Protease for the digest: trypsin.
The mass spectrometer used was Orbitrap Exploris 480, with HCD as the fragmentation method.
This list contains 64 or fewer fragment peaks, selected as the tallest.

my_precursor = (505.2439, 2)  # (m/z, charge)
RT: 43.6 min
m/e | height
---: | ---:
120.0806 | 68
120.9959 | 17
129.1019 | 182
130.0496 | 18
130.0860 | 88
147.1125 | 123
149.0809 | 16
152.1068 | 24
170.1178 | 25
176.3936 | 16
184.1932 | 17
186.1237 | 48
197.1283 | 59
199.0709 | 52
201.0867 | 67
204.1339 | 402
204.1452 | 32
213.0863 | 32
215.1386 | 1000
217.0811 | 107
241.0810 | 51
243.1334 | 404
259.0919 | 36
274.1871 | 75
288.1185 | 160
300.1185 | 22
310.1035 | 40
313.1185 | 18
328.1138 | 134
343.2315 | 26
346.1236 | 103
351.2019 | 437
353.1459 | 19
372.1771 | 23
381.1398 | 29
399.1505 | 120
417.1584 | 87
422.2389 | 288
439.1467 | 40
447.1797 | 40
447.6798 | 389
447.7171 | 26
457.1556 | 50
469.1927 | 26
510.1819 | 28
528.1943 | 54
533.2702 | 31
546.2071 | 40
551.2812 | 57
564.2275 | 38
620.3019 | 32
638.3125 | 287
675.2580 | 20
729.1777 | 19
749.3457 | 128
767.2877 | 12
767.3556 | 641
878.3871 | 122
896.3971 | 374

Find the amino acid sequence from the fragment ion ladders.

A neutral mass of 1008.473 Da follows from the precursor at m/z 505.2439 with charge 2+.

Starting from water plus a proton (19.018), the y series reads from the C-terminus:
y1 147.1125: +128.0947 = K
y2 204.1339: +57.0214 = G
y3 351.2019: +147.0680 = F
y4 422.2389: +71.0370 = A
y5 551.2812: +129.0423 = E
y6 638.3125: +87.0313 = S
y7 767.3556: +129.0431 = E
y8 896.3971: +129.0415 = E
From the end of the y ladder to the whole peptide (MH+): 113.08 = L/I

The b series goes from the N-terminus, and its starting value is a proton (1.007):
b2 243.1334: +242.1261 = possibly E + L/I, or K + N (order not shown)
b3 372.1771: +129.0437 = E

Peptide match LEESEAFGK; calc. mass 1008.476 Da. These steps cannot tell L from I.

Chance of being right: 99%
Marked peaks: 215.1386 = a2+, 767.3556 = y7+, 351.2019 = y3+, 243.1334 = b2+, 204.1339 = y2+, 896.3971 = y8+, 422.2389 = y4+, 638.3125 = y6+, 129.1019 = y1-H2O+, 288.1185 = SEA internal, 328.1138 = EES-H2O internal, 749.3457 = y7-H2O+, 147.1125 = y1+, 878.3871 = y8-H2O+, 217.0811 = ES internal, 346.1236 = EES internal, 130.0860 = y1-NH3+, 417.1584 = ESEA internal, 120.0806 = immonium F, 201.0867 = EA internal, 551.2812 = y5+, 199.0709 = ES-H2O internal, 241.0810 = EE-H2O internal, 186.1237 = y2-H2O+, 259.0919 = EE internal, 620.3019 = y6-H2O+, 533.2702 = y5-H2O+, 372.1771 = b3+